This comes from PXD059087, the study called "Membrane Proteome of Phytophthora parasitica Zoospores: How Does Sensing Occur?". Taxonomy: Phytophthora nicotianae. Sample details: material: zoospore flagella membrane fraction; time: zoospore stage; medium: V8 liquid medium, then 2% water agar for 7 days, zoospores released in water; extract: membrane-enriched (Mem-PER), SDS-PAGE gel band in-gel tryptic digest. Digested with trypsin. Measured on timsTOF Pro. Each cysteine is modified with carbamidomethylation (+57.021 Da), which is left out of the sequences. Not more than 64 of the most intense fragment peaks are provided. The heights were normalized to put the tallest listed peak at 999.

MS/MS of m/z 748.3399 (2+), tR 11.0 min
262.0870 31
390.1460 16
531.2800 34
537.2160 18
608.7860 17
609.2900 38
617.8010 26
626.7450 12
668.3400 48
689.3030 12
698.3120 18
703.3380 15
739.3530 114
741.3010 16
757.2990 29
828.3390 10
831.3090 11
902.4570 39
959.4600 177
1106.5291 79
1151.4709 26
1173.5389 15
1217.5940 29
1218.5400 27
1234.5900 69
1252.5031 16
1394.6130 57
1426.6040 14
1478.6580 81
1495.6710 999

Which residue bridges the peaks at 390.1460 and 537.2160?
It works out to 147.0700, which fits phenylalanine (F) (residue mass 147.0684).

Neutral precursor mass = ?
It is 1494.665 Da, since (m/z − 1.00728) × 2 gives that value.

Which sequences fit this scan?
TCQFGYAHADTPK (0.99)

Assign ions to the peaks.
y5 = 531.2800, y6 = 668.3400, y9 = 959.4600, y10 = 1106.5291, y11 = 1234.5900, y11 2+ = 617.8010, y12 = 1394.6130, b2 = 262.0870, b3 = 390.1460, b4 = 537.2160, b6 = 757.2990, b7 = 828.3390, b10 = 1151.4709, b11 = 1252.5031, y11-H2O 2+ = 608.7860, y11-NH3 2+ = 609.2900, y12-NH3 2+ = 689.3030, precursor = 1495.6710